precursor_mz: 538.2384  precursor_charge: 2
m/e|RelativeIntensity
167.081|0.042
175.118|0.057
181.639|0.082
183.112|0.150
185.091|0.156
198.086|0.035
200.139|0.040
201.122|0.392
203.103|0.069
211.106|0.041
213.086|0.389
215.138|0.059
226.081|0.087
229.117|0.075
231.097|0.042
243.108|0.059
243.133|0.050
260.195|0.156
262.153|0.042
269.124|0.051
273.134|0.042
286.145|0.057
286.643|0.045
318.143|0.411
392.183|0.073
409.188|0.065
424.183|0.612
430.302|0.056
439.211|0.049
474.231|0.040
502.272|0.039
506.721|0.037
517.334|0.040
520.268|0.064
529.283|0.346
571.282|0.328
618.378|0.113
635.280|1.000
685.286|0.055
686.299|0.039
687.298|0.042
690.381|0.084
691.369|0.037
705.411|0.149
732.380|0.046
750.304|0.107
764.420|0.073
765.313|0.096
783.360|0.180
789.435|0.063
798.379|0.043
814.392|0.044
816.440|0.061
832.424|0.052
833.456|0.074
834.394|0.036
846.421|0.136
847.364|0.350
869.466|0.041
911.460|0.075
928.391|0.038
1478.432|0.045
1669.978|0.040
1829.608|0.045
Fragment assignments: 175.12 (y1 +R) | 409.19 (y3 +SM[+15.9949]) | 635.28 (y5 +PE) | 318.14 (y5^2) | 750.30 (y6 +D) | 847.36 (y7 +P) | 424.18 (y7^2) | 229.12 (b2 +EV) | 474.23 (y4-CH4SO) | 571.28 (y5-CH4SO) | 286.15 (y5-CH4SO^2) | 783.36 (y7-CH4SO) | 392.18 (y7-CH4SO^2) | 211.11 (b2-H2O) | 201.12 (a2) | 185.09 (int(PD-CO)) | 213.09 (int(PD))
Interpretation: EVPDPESM[+15.9949]R (secure, 98%)
Modified residues: oxidation on M8; Elemental formula: C43H70N12O18S; Monoisotopic mass: 1074.4652 Da; Precursor mass error: -2.7 ppm; Intensity explained: 57%; Backbone bonds with an ion: 5 of 8; From protein: E3 ubiquitin-protein ligase PEP5 (PEP5, P12868); Species: Saccharomyces cerevisiae; Neutral mass: 1074.462 Da

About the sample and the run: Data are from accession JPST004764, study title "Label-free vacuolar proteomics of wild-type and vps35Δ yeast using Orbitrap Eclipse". The biological source of the sample is Saccharomyces cerevisiae. Experimental condition: strain: BY4741; material: isolated vacuoles; genotype: wild type; time: stationary phase. Enzymatic digestion was performed using trypsin. Run on Orbitrap Eclipse, fragmented with HCD.